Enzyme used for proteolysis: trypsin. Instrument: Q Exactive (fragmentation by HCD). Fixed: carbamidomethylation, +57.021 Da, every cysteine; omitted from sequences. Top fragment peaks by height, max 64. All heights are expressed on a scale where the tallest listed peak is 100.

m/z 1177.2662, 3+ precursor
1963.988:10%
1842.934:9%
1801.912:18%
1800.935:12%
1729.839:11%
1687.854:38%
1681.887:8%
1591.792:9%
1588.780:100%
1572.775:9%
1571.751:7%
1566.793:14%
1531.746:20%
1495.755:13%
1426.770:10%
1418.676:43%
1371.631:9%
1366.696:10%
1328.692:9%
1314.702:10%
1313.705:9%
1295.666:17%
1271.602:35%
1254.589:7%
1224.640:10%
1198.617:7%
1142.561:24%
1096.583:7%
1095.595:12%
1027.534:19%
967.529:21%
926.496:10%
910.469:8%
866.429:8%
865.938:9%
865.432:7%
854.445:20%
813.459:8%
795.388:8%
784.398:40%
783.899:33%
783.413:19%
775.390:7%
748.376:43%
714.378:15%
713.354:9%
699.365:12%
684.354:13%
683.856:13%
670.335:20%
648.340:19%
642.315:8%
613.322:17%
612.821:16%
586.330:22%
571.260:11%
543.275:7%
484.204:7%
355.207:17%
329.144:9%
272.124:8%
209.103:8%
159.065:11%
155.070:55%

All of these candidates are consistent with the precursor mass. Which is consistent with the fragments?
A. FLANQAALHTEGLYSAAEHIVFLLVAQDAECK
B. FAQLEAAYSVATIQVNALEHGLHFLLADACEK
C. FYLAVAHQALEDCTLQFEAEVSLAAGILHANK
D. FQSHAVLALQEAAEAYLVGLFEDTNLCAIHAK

D: FQSHAVLALQEAAEAYLVGLFEDTNLCAIHAK. Totals of matched b and y ions: 4 for A, 0 for B, 0 for C and 31 for D.

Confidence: 0.99
Assignments: 209.10 = internal-HA | 272.12 = internal-EAA | 329.14 = internal-QEA | 355.21 = y3 | 571.26 = b5 | 612.82 = b11^2 | 613.32 = b11^2 iso1 | 648.34 = b12^2 | 670.34 = b6 | 683.86 = b13^2 | 684.35 = b13^2 iso1 | 699.37 = y6 | 748.38 = b14^2 | 775.39 = b15-NH3^2 | 783.41 = b7 | 783.90 = b15^2 | 784.40 = b15^2 iso1 | 854.45 = b8 | 865.43 = b16^2 | 865.94 = b16^2 iso1 | 926.50 = y8 | 967.53 = b9 | 1027.53 = y9 | 1095.60 = b10 | 1142.56 = y10 | 1224.64 = b11 | 1254.59 = y11-NH3 | 1271.60 = y11 | 1295.67 = b12 | 1366.70 = b13 | 1418.68 = y12 | 1495.76 = b14 | 1531.75 = y13 | 1566.79 = b15 | 1571.75 = y14-NH3 | 1588.78 = y14 | 1687.85 = y15 | 1729.84 = b16 | 1800.94 = y16 | 1842.93 = b17 | 1963.99 = y17